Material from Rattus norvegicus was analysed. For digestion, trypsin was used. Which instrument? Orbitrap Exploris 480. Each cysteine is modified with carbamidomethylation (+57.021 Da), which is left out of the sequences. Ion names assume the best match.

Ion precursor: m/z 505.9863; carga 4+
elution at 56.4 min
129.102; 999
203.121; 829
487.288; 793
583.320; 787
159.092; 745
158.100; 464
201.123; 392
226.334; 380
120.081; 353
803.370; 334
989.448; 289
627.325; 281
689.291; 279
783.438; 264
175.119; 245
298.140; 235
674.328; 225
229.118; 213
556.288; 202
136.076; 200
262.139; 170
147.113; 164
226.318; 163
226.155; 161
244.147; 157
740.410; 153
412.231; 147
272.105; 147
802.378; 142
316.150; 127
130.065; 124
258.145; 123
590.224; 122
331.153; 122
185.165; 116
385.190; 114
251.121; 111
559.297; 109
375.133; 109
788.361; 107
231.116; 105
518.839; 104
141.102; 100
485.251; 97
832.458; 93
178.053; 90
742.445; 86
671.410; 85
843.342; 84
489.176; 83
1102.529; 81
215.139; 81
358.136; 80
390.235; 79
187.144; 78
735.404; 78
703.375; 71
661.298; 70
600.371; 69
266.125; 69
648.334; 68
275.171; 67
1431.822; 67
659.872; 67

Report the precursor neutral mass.
Computed: 2019.916 Da. Method: (m/z − 1.00728) × 4.

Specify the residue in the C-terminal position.
Lysine, symbol K.

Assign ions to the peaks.
147.113 -> y1 +K | 275.171 -> y2 +Q | 412.231 -> y3 +H | 559.297 -> y4 +F | 674.328 -> y5 +D | 803.370 -> y6 +E | 989.448 -> y7 +W | 1102.529 -> y8 +L | 231.116 -> b2 +MV | 129.102 -> y1-H2O | 258.145 -> y2-NH3 | 203.121 -> a2 | 375.133 -> CDV internal | 120.081 -> immonium F | 159.092 -> immonium W

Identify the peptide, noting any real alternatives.
MVGEKCDVLWEDFHQK
Confidence: confident, 99%
Looks chimeric with: MDNQVLGYKDLAAIPKDK, 4+, precursor 505.52. Ions: 262.139 -> y2 | 390.235 -> y3 | 487.288 -> y4 | 489.176 -> b4 | 600.371 -> y5 | 671.410 -> y6 | 742.445 -> y7 | 1431.822 -> y13